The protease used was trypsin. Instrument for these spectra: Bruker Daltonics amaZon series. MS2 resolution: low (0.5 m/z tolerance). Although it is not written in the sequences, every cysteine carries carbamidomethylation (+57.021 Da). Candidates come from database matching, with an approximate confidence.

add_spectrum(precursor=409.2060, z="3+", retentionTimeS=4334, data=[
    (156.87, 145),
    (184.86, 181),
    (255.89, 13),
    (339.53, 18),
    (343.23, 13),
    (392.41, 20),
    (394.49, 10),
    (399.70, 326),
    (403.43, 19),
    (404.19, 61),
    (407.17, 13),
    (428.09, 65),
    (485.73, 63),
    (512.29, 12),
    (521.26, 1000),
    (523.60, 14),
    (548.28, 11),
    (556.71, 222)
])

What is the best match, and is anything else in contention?
IAAGDLHELMR
Assignment confidence: confident

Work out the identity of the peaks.
399.70 is y6++ | 485.73 is y8++ | 521.26 is y9++ | 556.71 is y10++ | 184.86 is b2 | 428.09 is b5 | 404.19 is b8++